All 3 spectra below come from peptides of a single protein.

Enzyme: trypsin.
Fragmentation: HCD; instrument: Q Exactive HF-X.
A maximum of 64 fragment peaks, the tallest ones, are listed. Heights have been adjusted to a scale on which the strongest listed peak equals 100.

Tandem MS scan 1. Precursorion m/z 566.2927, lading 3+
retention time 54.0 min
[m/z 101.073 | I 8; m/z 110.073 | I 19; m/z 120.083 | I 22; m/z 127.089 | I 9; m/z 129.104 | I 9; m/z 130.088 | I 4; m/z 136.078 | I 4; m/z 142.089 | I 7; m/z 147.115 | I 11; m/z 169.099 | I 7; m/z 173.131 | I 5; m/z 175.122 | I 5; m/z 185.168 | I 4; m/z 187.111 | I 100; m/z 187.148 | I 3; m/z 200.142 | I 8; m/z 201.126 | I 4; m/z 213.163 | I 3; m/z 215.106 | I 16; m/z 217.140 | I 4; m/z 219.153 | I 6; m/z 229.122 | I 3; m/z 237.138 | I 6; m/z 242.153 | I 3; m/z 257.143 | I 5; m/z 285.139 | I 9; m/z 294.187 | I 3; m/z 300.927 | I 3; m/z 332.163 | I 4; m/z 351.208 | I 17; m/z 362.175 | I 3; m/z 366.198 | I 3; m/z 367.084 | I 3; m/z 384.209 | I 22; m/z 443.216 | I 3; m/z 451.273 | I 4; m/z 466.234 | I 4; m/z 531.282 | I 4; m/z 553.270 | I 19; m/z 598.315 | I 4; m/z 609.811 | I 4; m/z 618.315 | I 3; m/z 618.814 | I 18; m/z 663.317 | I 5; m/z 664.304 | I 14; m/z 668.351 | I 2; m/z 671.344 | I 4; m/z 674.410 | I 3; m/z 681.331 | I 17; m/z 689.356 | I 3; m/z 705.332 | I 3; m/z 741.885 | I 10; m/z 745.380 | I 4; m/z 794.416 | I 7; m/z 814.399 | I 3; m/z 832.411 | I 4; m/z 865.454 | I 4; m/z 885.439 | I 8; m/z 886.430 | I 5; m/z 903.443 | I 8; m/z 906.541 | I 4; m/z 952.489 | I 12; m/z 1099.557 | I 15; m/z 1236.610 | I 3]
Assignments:
y1 +K	147.12
y2 +F	294.19
y3 +G	351.21
y4 +D	466.23
y5 +S	553.27
y6 +Q	681.33
y7 +I	794.42
y8 +A	865.45
y9 +S	952.49
y10 +F	1099.56
y11 +H	1236.61
y11 2+	618.81
y12 2+ +V	668.35
y13 2+ +F	741.89
b2 +DV	215.11
b3 +F	362.18
b6 +VHF	745.38
b7 +S	832.41
b8 +A	903.44
y1-H2O	129.10
y1-NH3	130.09
y6-H2O	663.32
y6-NH3	664.30
y6-H2O 2+	332.16
y11-H2O 2+	609.81
b7-H2O	814.40
b8-H2O	885.44
a2	187.11
internal-VH	237.14
internal-IQ	242.15
internal-HF-CO	257.14
internal-HF	285.14
internal-FVH	384.21
internal-FVHF	531.28
imm Q	101.07
imm H	110.07
imm F	120.08
Shortlist:
#1 DVFVHFSAIQSDGFK	0.99

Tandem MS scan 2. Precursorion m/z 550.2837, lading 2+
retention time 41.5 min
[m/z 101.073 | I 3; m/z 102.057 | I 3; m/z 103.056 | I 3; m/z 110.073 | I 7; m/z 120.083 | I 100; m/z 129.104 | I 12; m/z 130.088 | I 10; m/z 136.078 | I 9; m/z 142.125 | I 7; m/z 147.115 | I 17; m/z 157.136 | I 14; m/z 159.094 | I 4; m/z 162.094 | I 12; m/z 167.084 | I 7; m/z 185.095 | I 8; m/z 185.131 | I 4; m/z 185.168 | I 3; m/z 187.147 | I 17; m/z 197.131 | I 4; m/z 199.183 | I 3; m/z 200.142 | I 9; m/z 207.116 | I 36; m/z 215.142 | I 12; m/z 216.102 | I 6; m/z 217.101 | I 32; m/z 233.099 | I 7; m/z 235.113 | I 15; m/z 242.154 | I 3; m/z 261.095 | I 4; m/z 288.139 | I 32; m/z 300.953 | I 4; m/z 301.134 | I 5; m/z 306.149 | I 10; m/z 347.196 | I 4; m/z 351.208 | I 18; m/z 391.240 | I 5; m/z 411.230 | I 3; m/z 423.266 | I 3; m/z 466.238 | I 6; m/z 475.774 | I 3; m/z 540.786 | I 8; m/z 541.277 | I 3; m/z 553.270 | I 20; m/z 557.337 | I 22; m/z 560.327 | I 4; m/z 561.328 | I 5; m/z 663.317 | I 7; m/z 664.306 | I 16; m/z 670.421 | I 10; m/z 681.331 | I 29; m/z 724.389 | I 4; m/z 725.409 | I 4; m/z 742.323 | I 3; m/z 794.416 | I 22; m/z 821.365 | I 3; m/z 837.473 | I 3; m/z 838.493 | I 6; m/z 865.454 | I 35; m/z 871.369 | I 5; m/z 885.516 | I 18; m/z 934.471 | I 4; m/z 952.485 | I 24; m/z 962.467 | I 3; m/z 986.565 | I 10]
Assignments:
y1 +K	147.12
y3 +GF	351.21
y4 +D	466.24
y5 +S	553.27
y6 +Q	681.33
y7 +I	794.42
y8 +A	865.45
y9 +S	952.49
b2 +FS	235.11
b3 +A	306.15
y1-H2O	129.10
y1-NH3	130.09
y6-H2O	663.32
y6-NH3	664.31
y9-H2O	934.47
b2-H2O	217.10
b3-H2O	288.14
a2	207.12
precursor-H2O 2+	541.28
internal-AI-CO	157.14
internal-AI	185.13
internal-QS	216.10
internal-IQ	242.15
imm Q	101.07
imm F	120.08
Shortlist:
#1 FSAIQSDGFK	0.99

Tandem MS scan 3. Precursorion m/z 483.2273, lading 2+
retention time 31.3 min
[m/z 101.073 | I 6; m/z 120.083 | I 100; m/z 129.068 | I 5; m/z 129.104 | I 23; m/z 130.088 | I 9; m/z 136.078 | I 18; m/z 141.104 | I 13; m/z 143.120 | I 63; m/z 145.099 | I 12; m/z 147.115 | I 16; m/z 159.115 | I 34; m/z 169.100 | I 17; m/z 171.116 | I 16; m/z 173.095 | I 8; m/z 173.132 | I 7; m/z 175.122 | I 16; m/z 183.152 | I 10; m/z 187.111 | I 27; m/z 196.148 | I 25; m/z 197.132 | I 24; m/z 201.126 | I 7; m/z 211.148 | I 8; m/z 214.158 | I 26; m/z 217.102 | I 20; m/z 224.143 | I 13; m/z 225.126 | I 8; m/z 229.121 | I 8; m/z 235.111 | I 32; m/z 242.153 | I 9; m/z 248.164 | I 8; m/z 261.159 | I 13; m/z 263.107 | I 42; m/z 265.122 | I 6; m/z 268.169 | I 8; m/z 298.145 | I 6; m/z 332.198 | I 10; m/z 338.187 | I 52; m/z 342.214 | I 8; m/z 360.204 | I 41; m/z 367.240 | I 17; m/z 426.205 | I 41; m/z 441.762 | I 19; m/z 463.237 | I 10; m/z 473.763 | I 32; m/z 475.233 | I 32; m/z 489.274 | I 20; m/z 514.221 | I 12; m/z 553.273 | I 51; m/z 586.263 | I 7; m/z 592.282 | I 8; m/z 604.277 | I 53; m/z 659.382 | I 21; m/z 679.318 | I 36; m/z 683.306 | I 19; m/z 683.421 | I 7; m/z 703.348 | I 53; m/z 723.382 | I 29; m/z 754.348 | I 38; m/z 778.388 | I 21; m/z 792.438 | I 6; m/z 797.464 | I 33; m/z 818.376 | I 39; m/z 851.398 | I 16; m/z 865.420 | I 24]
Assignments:
y1 +R	175.12
y3 +GQ	360.20
y4 +D	475.23
y5 +E	604.28
y6 +V	703.35
y7 +D	818.38
b2 +FD	263.11
y5-H2O	586.26
a2	235.11
imm Q	101.07
imm F	120.08
Shortlist:
#1 FDVEDGQR	0.99

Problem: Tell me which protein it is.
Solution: Cold-shock protein (cspC, A0A1D2KNC0, Brochothrix thermosphacta).

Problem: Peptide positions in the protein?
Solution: DVFVHFSAIQSDGFK (25-39), FSAIQSDGFK (30-39), FDVEDGQR (49-56).

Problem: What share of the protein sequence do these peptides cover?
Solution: Covered residues: 23/66 (35%).